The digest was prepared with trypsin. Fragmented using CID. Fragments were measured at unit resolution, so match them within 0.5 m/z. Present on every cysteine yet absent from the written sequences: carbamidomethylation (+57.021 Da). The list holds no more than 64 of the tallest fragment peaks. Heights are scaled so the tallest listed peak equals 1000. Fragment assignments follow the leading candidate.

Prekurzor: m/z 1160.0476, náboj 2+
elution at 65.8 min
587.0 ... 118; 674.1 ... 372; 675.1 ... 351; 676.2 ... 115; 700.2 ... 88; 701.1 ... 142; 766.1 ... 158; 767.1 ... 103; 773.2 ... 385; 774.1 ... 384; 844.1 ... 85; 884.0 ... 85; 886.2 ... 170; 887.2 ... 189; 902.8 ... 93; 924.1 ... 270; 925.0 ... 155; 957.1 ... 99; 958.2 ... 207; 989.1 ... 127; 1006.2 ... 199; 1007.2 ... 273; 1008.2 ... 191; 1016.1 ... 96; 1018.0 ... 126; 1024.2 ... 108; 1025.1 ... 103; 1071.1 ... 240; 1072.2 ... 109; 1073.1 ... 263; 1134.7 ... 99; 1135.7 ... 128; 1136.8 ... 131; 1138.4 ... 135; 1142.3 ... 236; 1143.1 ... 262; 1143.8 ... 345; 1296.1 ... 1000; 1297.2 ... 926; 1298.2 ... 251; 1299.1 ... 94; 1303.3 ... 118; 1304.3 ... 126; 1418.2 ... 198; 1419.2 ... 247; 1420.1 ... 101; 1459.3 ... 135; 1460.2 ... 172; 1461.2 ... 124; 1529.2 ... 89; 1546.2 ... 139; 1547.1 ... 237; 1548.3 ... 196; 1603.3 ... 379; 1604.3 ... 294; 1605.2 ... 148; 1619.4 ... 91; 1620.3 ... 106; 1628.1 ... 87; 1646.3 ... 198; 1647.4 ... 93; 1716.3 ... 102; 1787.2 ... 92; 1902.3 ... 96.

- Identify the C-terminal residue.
  R, that is, arginine.

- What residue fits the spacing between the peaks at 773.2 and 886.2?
  The spacing comes out at 113.0. That corresponds to leucine or isoleucine (L/I), residue mass 113.1.

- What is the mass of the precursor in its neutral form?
  Neutral mass = 2 × (m/z − 1.00728) = 2318.081 Da.

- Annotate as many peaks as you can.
  674.1 -> y6+, 773.2 -> y7+ +V, 886.2 -> y8+ +I, 957.1 -> y9+ +A, 1303.3 -> y13+, 766.1 -> y15++ +ID, 902.8 -> y17++ +WS, 701.1 -> b6+, 1016.1 -> b9+ +SID, 1073.1 -> b10+ +G, 1142.3 -> b11-H2O+ or y11-NH3+

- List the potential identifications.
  {"GDITQWSIDGSSDAIVNAANER": 0.99}

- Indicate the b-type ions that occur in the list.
  b6, b9 and b10.

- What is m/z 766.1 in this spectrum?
  Identity of m/z 766.1: y15++ - the last 15 residues (IDGSSDAIVNAANER), charge 2+.

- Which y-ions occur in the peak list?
  y6, y7, y8, y9, y13, y15 and y17.

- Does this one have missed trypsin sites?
  None were missed.